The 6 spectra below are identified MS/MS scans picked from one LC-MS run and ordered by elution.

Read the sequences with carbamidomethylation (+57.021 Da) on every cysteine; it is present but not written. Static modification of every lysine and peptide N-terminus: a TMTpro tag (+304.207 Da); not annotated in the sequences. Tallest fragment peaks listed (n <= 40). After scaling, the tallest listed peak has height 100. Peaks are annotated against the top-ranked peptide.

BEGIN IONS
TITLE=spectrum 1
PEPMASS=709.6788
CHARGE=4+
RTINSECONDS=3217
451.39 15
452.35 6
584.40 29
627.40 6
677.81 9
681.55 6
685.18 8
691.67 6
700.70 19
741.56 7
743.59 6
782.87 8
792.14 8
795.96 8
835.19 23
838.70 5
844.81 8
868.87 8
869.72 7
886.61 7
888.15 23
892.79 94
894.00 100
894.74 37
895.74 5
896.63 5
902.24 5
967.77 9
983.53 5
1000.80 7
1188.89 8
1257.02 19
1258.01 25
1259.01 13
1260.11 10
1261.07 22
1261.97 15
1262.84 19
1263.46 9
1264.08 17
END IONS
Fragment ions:
451.39	y(1)+
452.35	y(1)+ iso1
584.40	b(5)++
627.40	y(5)++
677.81	y(6)++
685.18	b(7)++
741.56	b(8)++
795.96	b(13)+++
835.19	y(9)++
892.79	y(10)++
ID: SVKEDSNLTLQEKK
Probability: 99%
Modified residues: only the fixed ones
Error: +0.1 ppm
Backbone bonds with an ion: 6 of 13
Species: Homo sapiens
Order not shown by the fragments: S1-E4, S6-N7, L10-K13

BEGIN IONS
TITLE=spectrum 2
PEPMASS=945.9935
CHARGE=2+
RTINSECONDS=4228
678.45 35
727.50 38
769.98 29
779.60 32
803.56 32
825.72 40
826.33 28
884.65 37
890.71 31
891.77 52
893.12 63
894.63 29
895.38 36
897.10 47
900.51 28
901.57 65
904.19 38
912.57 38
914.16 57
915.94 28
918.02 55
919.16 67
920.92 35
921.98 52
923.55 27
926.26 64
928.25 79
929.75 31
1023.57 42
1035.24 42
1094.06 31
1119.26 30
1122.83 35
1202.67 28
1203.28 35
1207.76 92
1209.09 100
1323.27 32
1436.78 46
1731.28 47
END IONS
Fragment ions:
884.65	y(5)+
894.63	b(5)+
ID: EMEAELNSTMK
Probability: 90%
Modified residues: only the fixed ones
Error: +0.0 ppm
Backbone bonds with an ion: 2 of 10
Species: Homo sapiens
Order not shown by the fragments: E1-E5, N7-K11

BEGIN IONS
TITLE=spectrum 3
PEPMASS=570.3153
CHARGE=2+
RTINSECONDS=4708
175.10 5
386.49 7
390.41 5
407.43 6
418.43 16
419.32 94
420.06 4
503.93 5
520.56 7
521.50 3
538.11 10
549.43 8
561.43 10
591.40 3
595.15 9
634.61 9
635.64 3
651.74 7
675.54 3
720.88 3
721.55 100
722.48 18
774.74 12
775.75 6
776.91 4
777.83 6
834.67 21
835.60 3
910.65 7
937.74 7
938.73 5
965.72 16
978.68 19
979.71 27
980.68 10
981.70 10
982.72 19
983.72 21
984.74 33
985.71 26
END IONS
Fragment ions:
390.41	a(1)+
418.43	b(1)+
419.32	y(3)+
549.43	b(2)+
561.43	precursor-H2O++
591.40	y(5)+
721.55	b(4)+
722.48	y(6)+
834.67	b(5)+
835.60	b(5)+ iso1
937.74	a(6)+
965.72	b(6)+
ID: IMGDLMR
Probability: 90%
Modified residues: only the fixed ones
Error: -0.2 ppm
Backbone bonds with an ion: 5 of 6
Species: Homo sapiens
Order not shown by the fragments: G3-D4

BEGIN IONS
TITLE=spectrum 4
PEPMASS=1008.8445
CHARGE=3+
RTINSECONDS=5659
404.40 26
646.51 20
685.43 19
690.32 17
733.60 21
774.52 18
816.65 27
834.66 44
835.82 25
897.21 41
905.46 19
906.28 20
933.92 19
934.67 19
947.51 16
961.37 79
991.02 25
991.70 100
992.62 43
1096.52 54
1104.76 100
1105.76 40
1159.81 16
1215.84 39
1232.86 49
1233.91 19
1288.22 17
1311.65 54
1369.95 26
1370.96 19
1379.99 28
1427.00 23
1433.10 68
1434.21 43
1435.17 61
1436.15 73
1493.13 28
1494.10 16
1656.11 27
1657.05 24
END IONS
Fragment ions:
404.40	b(1)+
646.51	b(3)+
685.43	y(8)++
733.60	b(4)+
774.52	y(3)+
816.65	b(5)-H2O+
834.66	b(5)+
835.82	b(5)+ iso1
897.21	b(13)++
933.92	y(12)++
934.67	y(4)+
961.37	b(14)++
991.70	y(5)+
992.62	y(5)+ iso1
1096.52	y(15)++
1104.76	y(6)+
1105.76	y(6)+ iso1
1159.81	b(8)+
1215.84	y(7)-NH3+
1232.86	y(7)+
1233.91	y(7)+ iso1
1369.95	y(8)+
1370.96	y(8)+ iso1
1379.99	b(10)+
1493.13	b(11)+
1494.10	b(11)+ iso1
1656.11	b(12)+
1657.05	b(12)+ iso1
ID: VLESTPNNGYLYHQIGCCYK
Probability: 99%
Modified residues: only the fixed ones
Error: -0.5 ppm
Backbone bonds with an ion: 13 of 19
Species: Homo sapiens
Order not shown by the fragments: L2-E3, P6-N8, G9-Y10, C18-K20

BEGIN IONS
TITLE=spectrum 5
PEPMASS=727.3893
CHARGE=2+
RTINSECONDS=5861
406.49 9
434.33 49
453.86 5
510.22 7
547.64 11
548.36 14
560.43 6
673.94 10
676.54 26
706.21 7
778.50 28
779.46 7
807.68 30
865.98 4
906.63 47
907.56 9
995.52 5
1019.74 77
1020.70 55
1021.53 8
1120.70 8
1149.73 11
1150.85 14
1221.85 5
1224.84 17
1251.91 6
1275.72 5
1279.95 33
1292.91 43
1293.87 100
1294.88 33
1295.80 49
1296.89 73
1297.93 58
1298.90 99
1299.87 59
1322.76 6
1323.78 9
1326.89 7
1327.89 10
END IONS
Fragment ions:
406.49	a(1)+
434.33	b(1)+
547.64	b(2)+
548.36	y(4)+
676.54	b(3)+
778.50	y(6)+
779.46	y(6)+ iso1
807.68	b(4)+
906.63	b(5)+
1019.74	b(6)+
1020.70	y(8)+
1021.53	y(8)+ iso1
1150.85	b(7)+
1251.91	a(8)+
1279.95	b(8)+
ID: EIEMVIMER
Probability: 99%
Modified residues: only the fixed ones
Error: -0.0 ppm
Backbone bonds with an ion: 8 of 8
Species: Homo sapiens
Order not shown by the fragments: none

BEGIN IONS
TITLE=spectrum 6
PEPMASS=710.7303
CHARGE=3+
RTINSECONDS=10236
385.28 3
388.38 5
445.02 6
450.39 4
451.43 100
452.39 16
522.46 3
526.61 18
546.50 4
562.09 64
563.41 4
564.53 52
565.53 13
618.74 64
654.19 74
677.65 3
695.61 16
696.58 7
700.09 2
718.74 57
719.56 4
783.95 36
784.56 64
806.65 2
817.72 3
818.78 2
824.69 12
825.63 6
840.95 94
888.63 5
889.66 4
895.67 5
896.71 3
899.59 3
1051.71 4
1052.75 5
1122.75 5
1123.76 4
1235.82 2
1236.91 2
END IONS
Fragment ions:
451.43	y(1)+
452.39	y(1)+ iso1
526.61	b(7)++
546.50	y(2)-H2O+
562.09	b(8)++
564.53	y(2)+
565.53	y(2)+ iso1
618.74	b(9)++
654.19	b(10)++
677.65	y(3)-H2O+
695.61	y(3)+
696.58	y(3)+ iso1
718.74	b(11)++
783.95	b(12)++
806.65	y(4)-H2O+
817.72	b(5)+
824.69	y(4)+
825.63	y(4)+ iso1
888.63	b(6)+
889.66	b(6)+ iso1
895.67	y(5)+
896.71	y(5)+ iso1
1051.71	b(7)+
1122.75	b(8)+
1123.76	b(8)+ iso1
1235.82	b(9)+
ID: SNDPVAYALAEMLK
Probability: 99%
Modified residues: only the fixed ones
Error: +0.1 ppm
Backbone bonds with an ion: 9 of 13
Species: Homo sapiens
Order not shown by the fragments: S1-V5

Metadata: Sample from Homo sapiens. Proteome integral solubility alteration (PISA) thermal stability assays were used to find proteins whose thermostability changes with calcium, across human cell lysate, yeast lysate and mouse mitochondria. In these runs, HEK293T lysates treated with EGTA, calcium, magnesium or calcium plus magnesium were heated over a 42-62 °C gradient, and the soluble fractions were TMTpro-multiplexed and fractionated. Sample details: strain: HEK293T; material: cell lysate, soluble fraction after heating; treatment: thermal gradient 42-62 °C (PISA). Protease used: trypsin. The instrument was Orbitrap Eclipse, and the fragmentation method was CID. Low-resolution MS/MS; allow 0.5 m/z on fragment masses.